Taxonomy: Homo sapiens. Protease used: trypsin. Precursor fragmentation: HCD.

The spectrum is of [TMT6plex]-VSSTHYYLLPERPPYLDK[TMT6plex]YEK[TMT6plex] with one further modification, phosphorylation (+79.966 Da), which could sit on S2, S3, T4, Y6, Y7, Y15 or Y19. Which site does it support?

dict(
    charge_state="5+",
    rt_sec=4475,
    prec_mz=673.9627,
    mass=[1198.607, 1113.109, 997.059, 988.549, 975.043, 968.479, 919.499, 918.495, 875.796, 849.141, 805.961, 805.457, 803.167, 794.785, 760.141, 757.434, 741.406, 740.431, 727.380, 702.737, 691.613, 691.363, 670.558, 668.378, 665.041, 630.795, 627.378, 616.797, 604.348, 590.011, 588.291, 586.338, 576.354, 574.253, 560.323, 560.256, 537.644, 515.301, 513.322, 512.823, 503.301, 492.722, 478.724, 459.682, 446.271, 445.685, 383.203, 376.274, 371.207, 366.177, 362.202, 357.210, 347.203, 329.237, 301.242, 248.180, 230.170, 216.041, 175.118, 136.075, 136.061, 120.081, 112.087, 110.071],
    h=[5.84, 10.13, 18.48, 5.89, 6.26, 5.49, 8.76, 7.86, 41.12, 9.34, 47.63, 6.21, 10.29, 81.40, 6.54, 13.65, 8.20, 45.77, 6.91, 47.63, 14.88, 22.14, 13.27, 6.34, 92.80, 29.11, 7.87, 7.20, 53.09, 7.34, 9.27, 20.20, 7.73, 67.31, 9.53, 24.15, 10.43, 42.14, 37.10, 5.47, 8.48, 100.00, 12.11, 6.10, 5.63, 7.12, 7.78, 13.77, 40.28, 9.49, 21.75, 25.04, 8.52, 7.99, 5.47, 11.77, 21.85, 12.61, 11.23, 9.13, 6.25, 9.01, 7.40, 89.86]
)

b6++ at 492.722 and y15+++ at 794.785 will fit Y6 but will not fit Y7. The evidence from b5++ at 371.207, b4 at 604.348 and y16+++ at 875.796 fits Y6 and not T4. Placement on Y6 fits b5++ at 371.207, b4 at 604.348 and y16+++ at 875.796; placement on S3 does not. Site assignment: Y6 ([TMT6plex]-VSSTHY[Phospho]YLLPERPPYLDK[TMT6plex]YEK[TMT6plex]).

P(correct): 0.95
Matched peaks:
110.071: immonium H
112.087: immonium R-NH3
136.075: immonium Y
216.041: immonium Y(ph)
230.170: cleaved tag
301.242: a1
329.237: b1
362.202: b5-H2O++
371.207: b5++
376.274: y1
383.203: int. PER
492.722: b6++
503.301: b3
513.322: y4++
537.644: y9+++
574.253: b7++
576.354: a4
586.338: b4-H2O
604.348: b4
627.378: y6++
630.795: b8++
665.041: y12+++
668.378: y3
670.558: precursor-NH3^5
702.737: y13+++
740.431: y14+++
741.406: b5
757.434: y8++
794.785: y15+++
805.961: y9++
875.796: y16+++
988.549: y12-NH3++
997.059: y12++